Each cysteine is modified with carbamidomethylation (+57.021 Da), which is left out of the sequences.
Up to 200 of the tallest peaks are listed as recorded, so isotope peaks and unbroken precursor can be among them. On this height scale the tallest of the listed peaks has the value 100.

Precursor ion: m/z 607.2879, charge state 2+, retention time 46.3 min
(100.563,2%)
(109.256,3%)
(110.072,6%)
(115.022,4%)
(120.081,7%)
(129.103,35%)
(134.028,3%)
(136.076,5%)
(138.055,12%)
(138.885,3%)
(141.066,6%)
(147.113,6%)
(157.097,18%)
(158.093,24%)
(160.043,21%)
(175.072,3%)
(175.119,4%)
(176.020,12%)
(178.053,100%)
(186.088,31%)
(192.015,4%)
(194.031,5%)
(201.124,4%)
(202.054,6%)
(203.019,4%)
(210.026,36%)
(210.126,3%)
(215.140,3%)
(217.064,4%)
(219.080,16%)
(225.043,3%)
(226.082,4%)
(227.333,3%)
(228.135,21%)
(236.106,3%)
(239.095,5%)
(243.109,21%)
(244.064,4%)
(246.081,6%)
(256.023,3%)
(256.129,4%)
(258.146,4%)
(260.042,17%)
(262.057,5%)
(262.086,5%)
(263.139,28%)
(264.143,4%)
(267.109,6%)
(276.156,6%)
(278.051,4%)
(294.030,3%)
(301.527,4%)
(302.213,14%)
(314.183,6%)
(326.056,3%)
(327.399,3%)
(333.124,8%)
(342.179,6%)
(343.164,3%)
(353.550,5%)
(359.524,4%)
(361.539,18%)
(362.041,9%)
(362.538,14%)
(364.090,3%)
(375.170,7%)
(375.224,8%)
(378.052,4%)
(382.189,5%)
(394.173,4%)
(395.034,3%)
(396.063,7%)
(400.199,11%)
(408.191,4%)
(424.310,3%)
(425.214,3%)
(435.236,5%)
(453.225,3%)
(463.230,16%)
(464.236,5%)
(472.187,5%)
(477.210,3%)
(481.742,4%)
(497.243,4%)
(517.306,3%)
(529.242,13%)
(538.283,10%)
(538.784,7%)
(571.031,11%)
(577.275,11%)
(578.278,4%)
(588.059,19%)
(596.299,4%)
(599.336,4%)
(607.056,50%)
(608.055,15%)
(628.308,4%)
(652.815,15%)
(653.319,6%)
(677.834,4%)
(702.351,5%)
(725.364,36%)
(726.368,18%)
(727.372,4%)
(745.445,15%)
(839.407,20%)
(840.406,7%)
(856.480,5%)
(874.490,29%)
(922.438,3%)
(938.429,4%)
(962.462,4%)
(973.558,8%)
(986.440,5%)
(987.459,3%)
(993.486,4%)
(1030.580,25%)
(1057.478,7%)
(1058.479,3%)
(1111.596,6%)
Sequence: GVAM(+15.99)NPVEHPF (almost certain)
PTMs: oxidation on M4
Molecular formula: C54H80N14O16S
Monoisotopic mass: 1212.5597 Da
Precursor error: +1.2 ppm
Explained intensity: 27%
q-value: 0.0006
From protein: Large ribosomal subunit protein uL2 (RPL8, P62917)
Location: 201-211
Neutral mass: 1212.561 Da
Specificity: one end was not made by the enzyme
Order not shown by the fragments: G1-V2, P10-F11
Explained peaks: 110.072 -> H immonium, 120.081 -> F immonium, 129.103 -> a2, 157.097 -> b2, 210.126 -> b3-H2O, 228.135 -> b3, 263.139 -> y2, 264.143 -> y2+i, 333.124 -> AM(+15.99)N internal, 375.170 -> b4, 382.189 -> y3-H2O, 400.199 -> y3, 425.214 -> b5-CH4SO, 463.230 -> PVEH internal, 464.236 -> PVEH internal+i, 472.187 -> b5-NH3, 529.242 -> y4, 628.308 -> y5, 725.364 -> y6, 726.368 -> y6+i, 727.372 -> y6+2i, 839.407 -> y7, 840.406 -> y7+i, 922.438 -> y8-CH4SO, 986.440 -> y8, 993.486 -> y9-CH4SO, 1057.478 -> y9, 1058.479 -> y9+i

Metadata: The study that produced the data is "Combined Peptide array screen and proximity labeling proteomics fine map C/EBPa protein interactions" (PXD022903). Source species: Homo sapiens. Sample conditions: strain: NB4; material: cells; extract: neutravidin pulldown of biotinylated proteins; method: BioID, label-free DDA, Q Exactive HF-X. Digestion protease: trypsin. Spectra were acquired by HCD fragmentation.